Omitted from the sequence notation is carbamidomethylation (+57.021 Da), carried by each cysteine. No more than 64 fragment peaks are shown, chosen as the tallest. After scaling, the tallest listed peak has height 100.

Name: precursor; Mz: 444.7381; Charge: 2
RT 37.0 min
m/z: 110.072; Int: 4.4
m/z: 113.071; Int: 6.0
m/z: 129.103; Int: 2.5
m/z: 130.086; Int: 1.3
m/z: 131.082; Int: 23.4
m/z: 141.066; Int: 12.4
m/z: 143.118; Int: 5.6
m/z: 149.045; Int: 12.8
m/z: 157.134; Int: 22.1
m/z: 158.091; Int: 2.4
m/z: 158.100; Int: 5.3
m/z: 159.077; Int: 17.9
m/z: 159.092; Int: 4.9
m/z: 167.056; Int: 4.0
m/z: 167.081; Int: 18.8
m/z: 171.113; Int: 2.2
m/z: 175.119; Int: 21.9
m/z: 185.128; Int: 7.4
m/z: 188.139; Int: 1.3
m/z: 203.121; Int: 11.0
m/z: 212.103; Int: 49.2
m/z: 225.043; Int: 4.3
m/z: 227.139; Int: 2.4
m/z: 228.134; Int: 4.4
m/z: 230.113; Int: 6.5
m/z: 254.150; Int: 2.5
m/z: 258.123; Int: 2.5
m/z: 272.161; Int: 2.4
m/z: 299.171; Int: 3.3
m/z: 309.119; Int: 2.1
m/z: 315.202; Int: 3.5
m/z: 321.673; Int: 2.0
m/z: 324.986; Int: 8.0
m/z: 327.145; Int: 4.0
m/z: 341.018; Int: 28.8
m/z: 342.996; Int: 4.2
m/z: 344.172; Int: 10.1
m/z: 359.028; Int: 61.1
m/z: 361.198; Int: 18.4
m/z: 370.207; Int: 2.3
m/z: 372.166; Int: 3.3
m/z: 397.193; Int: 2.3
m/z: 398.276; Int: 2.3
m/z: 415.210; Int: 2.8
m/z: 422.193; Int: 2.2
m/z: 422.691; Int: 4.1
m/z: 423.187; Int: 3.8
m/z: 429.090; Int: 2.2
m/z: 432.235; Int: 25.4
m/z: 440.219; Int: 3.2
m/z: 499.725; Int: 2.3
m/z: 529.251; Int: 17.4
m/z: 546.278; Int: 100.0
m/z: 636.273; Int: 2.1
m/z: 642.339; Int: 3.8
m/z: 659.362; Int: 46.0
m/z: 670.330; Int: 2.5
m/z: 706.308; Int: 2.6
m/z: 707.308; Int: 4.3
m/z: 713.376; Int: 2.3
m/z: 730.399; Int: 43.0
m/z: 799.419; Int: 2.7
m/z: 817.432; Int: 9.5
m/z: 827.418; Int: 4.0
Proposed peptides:
1) ASALNAWR, 0.99
PTMs: none | Chemical formula: C39H61N13O11 | Precursor error: +0.3 ppm | Source protein: Fructose-bisphosphate aldolase C (ALDOC, P09972) | Species: Homo sapiens
Interpreted peaks: y4+ at 546.278 | b3-H2O+ at 212.103 | y5+ at 659.362 | y6+ at 730.399 | y3+ at 432.235 | a2+ at 131.082 | AL-CO internal at 157.134 | y1+ at 175.119 | y2+ at 361.198 | b2+ at 159.077 | y4-NH3+ at 529.251 | b2-H2O+ at 141.066 | y2-NH3+ at 344.172 | y7+ at 817.432 | AL internal at 185.128 | b3+ at 230.113 | immonium W at 159.092 | LN internal at 228.134 | y5-NH3+ at 642.339 | NAW internal at 372.166 | ALN internal at 299.171 | b5-NH3+ at 440.219 | y3-NH3+ at 415.210 | y7-H2O+ at 799.419 | SAL-H2O internal at 254.150 | AW internal at 258.123 | SAL internal at 272.161 | y1-NH3+ at 158.091 | ALNA internal at 370.207 | y6-NH3+ at 713.376 | y5-NH3++ at 321.673

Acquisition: This one is from Homo sapiens. The experiment used HCD for fragmentation.